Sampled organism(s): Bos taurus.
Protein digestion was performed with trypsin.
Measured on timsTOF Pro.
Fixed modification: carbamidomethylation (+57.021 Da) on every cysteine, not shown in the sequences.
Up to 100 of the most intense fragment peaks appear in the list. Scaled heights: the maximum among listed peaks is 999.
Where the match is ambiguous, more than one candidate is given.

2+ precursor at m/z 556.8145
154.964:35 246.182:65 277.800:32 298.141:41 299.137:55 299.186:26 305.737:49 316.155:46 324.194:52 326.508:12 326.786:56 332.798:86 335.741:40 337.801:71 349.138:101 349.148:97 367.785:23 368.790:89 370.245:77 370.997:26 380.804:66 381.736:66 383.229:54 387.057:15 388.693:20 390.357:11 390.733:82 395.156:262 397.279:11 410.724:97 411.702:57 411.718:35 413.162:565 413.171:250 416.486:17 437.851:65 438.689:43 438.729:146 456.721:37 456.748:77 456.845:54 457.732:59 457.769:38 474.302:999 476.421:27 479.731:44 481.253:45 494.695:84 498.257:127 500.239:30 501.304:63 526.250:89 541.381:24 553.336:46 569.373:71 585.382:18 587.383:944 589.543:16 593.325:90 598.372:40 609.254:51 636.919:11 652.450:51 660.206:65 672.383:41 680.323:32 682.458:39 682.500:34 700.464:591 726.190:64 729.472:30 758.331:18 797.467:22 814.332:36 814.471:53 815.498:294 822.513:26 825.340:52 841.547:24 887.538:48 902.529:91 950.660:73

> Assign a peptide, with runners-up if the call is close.
[Gln->pyro-Glu]-QVSDLISVLR (prob. 99%)

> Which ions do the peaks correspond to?
474.302: y4; 587.383: y5; 700.464: y6; 413.162: b4; 815.498: y7; 395.156: b4-H2O; 498.257: a5; 902.529: y8; 526.250: b5; 370.245: y3-NH3; 569.373: y5-H2O; 501.304: y9^2+; 298.141: b3; 682.458: y6-H2O